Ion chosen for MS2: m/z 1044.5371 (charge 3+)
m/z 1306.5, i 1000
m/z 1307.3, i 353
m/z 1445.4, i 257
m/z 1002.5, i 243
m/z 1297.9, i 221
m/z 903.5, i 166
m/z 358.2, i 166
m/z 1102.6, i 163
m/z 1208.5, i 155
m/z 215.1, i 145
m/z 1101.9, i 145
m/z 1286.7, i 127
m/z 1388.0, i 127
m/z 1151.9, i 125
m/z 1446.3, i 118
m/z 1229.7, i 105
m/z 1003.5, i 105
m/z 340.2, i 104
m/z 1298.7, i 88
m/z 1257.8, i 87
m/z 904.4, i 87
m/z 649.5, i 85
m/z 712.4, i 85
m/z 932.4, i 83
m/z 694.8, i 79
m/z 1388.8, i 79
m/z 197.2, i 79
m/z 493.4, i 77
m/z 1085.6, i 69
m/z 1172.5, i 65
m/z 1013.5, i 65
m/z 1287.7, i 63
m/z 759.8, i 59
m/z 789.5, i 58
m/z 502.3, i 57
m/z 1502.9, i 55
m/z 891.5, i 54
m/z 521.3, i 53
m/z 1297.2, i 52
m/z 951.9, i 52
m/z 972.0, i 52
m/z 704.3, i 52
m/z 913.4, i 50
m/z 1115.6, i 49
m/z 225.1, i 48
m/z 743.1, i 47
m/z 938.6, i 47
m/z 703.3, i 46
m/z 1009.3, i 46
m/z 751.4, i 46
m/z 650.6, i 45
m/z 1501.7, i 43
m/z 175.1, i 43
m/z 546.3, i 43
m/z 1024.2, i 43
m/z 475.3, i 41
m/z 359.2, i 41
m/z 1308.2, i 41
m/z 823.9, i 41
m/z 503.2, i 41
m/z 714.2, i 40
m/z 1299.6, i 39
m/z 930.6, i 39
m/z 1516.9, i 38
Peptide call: EIDYPVIVRPAYTLGGTGGGIVNNEEELR
P(correct): 99%
Formula: C138H219N37O46 | Precursor mass error: -1.3 ppm | Intensity explained: 58% | From protein: Carbamoyl phosphate synthase large chain (carB, B8I773) | Protein positions: 161-189 | Organism: Ruminiclostridium cellulolyticum | Stretches of unproven order: E1-I2, P10-L14, G15-T17, N24-E25, E26-L28
Fragment matches: 175.1 y1, 215.1 a2, 225.1 b2-H2O, 340.2 b3-H2O, 358.2 b3, 359.2 b3 M+1, 521.3 b4, 546.3 y4, 751.4 y15 2+, 789.5 y6, 903.5 y7, 904.4 y7 M+1, 1002.5 y8, 1003.5 y8 M+1, 1009.3 b20 2+, 1024.2 y20 2+, 1085.6 b9, 1101.9 y21 2+, 1115.6 y9, 1151.9 y22 2+, 1208.5 y23 2+, 1229.7 y11, 1257.8 y24 2+, 1286.7 y12, 1287.7 y12 M+1, 1306.5 y25 2+, 1388.0 y26 2+, 1445.4 y27 2+

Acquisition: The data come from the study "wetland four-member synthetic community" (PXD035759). Enzymatic digestion was performed using trypsin. Instrument and fragmentation method: LTQ Orbitrap Elite, HCD. Fragment tolerance: 0.5 m/z.